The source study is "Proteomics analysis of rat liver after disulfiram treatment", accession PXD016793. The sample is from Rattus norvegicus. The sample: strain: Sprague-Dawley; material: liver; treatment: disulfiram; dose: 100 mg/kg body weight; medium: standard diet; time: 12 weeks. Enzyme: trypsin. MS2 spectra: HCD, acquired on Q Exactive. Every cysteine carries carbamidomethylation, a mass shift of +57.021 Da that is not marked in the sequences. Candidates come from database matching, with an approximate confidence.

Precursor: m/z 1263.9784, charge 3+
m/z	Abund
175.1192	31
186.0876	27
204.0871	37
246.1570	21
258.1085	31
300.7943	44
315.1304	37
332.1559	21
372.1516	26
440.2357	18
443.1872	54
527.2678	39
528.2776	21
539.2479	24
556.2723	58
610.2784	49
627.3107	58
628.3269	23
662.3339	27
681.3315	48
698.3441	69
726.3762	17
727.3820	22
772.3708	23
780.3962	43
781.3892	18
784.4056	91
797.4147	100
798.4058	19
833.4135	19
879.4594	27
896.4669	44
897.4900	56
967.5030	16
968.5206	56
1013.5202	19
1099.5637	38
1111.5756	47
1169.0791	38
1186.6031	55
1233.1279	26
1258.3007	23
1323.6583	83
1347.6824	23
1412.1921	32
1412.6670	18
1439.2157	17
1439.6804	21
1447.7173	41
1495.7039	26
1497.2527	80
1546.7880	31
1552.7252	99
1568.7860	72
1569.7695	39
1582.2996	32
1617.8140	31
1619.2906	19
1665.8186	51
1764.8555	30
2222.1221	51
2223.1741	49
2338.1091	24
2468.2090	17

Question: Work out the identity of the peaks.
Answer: y1 +R at 175.1192 | y2 +A at 246.1570 | y4 +GH at 440.2357 | y5 +S at 527.2678 | y7 +SI at 727.3820 | y8 +G at 784.4056 | y9 +I at 897.4900 | y10 +A at 968.5206 | y11 +M at 1099.5637 | y12 +S at 1186.6031 | y13 +H at 1323.6583 | y13++ at 662.3339 | y15 +GD at 1495.7039 | y16 +G at 1552.7252 | y17 +L at 1665.8186 | y17++ at 833.4135 | y18 +V at 1764.8555 | y23 at 2222.1221 | y23++ at 1111.5756 | y24++ +N(+0.98) at 1169.0791 | y25++ +K at 1233.1279 | y27++ +TQ at 1347.6824 | y28++ +E at 1412.1921 | y29++ +A at 1447.7173 | y30++ +V at 1497.2527 | y31++ +V at 1546.7880 | y32++ +A at 1582.2996 | y33++ +A at 1617.8140 | b2 +AN at 186.0876 | b3 +E at 315.1304 | b4 +Q at 443.1872 | b5 +L at 556.2723 | b6 +A at 627.3107 | b7 +A at 698.3441 | b8 +V at 797.4147 | b9 +V at 896.4669 | b10 +A at 967.5030 | b15 at 1568.7860 | b20++ at 1013.5202 | y29-NH3++ at 1439.2157 | b5-NH3 at 539.2479 | b6-NH3 at 610.2784 | b7-NH3 at 681.3315 | b8-NH3 at 780.3962 | b9-NH3 at 879.4594 | a5 at 528.2776 | parent-NH3+++ at 1258.3007 | internal EQ at 258.1085 | internal NEQ at 372.1516

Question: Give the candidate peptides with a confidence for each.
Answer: ANEQLAAVVAETQKN(+0.98)GTISVVLGGDHSMAIGSISGHAR [secure]

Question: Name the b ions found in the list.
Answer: b2, b3, b4, b5, b6, b7, b8, b9, b10, b15 and b20.

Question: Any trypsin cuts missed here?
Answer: Missed sites: 1, after K14.

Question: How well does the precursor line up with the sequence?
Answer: The error is +0.5 ppm relative to the theoretical m/z of 1263.9778.

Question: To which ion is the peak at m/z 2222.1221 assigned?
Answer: The annotation at m/z 2222.1221 is y23, which stands for the last 23 residues (GTISVVLGGDHSMAIGSISGHAR), charge 1+.